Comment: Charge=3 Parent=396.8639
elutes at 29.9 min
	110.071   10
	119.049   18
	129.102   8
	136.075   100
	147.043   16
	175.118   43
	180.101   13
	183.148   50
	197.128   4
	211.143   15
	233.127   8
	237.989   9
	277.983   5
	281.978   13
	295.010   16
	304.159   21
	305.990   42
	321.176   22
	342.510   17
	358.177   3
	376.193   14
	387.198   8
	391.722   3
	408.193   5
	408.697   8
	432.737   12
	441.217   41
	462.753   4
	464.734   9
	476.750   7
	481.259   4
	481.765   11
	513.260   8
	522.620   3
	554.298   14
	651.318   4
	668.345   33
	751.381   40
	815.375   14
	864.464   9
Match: YPIM[+15.9949]NLHER (very high)
Theoretical neutral mass: 1187.5757 Da | Explained intensity: 69% | Backbone bonds with an ion: 8 of 8 | Protein: Ethanolamine-phosphate cytidylyltransferase (PCYT2, Q99447) | Observed mass: 1187.570 Da
Peak identities:
mz,ion
110.071,Imm-H
136.075,Imm-Y
175.118,y1
183.148,internal PI-CO
211.143,internal PI
233.127,a2
304.159,y2
342.510,y8+++
358.177,internal PIM[+15.9949]
376.193,y6-CH4SO++
408.193,y6++
432.737,y7-CH4SO++
441.217,y3
464.734,y7++
481.259,y8-CH4SO++
513.260,y8++
554.298,y4
651.318,y5-NH3
668.345,y5
751.381,y6-CH4SO
815.375,y6
864.464,y7-CH4SO

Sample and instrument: Species of origin: Homo sapiens. The spectra were recorded with HCD fragmentation.